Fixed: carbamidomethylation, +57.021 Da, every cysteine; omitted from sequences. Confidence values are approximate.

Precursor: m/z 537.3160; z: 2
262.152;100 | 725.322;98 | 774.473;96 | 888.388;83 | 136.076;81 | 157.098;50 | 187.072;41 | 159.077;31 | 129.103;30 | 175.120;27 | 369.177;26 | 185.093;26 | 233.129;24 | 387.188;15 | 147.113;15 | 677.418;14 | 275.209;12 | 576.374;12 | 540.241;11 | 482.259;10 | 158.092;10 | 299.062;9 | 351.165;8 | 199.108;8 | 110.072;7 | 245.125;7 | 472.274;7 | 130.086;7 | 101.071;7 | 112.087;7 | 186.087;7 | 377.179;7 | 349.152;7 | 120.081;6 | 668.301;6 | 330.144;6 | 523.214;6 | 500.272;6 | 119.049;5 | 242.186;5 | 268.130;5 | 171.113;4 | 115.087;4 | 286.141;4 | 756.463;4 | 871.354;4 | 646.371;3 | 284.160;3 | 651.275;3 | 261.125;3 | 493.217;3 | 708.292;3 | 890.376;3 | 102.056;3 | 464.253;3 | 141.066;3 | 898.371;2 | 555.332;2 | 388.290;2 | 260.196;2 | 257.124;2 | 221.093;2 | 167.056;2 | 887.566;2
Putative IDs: {"DALPTSTIKK": "likely, 70%", "DAIPTSTIKK": "unlikely, 25%"}
Mass alone cannot separate the I and L versions.
What each peak is under the best match: y1-H2O+ at 129.103, y1-NH3+ at 130.086, y1+ at 147.113, a2+ at 159.077, b2+ at 187.072, internal-PTS-H2O at 268.130, y2+ at 275.209, internal-PTS at 286.141, internal-PTST at 387.188, y3+ at 388.290, internal-PTSTI at 500.272, y5+ at 576.374, y6+ at 677.418, y7-H2O+ at 756.463, y7+ at 774.473, y8+ at 887.566
Likely co-fragmented peptide: SPYGQYDSR (2+), giving y1+ at 175.120, b2+ at 185.093, y2+ at 262.152, y3+ at 377.179, y4+ at 540.241, y5+ at 668.301, y6+ at 725.322, y7+ at 888.388

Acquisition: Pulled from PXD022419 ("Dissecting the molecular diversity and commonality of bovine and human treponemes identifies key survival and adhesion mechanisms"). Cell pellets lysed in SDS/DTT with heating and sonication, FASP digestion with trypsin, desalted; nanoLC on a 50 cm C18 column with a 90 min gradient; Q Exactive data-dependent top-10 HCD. Conditions of this sample: material: cell pellet. Protease: trypsin. Data were collected on Q Exactive.